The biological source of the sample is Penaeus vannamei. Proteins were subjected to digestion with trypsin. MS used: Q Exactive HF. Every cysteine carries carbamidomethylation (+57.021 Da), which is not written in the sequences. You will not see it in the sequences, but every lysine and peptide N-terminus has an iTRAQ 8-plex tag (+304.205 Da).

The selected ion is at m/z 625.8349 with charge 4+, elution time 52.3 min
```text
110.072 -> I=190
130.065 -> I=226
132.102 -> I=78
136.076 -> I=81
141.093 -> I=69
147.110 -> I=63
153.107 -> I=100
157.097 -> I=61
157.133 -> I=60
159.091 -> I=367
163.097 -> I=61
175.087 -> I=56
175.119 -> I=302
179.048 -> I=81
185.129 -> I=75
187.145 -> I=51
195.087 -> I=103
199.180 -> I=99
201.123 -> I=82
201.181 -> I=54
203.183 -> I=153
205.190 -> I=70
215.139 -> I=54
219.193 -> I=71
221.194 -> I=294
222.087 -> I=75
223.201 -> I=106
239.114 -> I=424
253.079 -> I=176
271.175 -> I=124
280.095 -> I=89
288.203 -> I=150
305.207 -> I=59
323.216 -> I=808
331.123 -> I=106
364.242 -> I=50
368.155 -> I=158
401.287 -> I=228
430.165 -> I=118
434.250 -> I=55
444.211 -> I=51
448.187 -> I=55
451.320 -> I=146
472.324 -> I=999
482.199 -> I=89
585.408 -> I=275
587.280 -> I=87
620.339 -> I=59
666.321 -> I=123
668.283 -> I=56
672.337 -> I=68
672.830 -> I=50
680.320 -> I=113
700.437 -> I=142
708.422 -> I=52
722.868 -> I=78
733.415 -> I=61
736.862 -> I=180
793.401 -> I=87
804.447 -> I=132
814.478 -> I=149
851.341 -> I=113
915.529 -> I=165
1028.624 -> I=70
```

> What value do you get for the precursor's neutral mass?
The calculation (m/z − 1.00728) × 4 returns 2499.310 Da.

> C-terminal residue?
The residue is arginine (R).

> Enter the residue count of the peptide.
Residues: 18.

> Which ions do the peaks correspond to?
110.072  H immonium
157.133  IA-CO internal
159.091  W immonium
175.119  y1
185.129  IA internal
187.145  LT-CO internal
215.139  LT internal
271.175  y2-NH3
288.203  y2
331.123  TND internal
401.287  y3
444.211  LTND internal
472.324  y4
585.408  y5
587.280  b7²⁺
680.320  b8²⁺
700.437  y6
736.862  b9²⁺
793.401  b10²⁺
814.478  y7
915.529  y8
1028.624  y9

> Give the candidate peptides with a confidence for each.
1. THENWNSWLLTNDIALIR [very strong, 99%]

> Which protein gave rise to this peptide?
Chymotrypsin BI (Q00871), residues 120 to 137 (other genes whose proteins hold it: 1).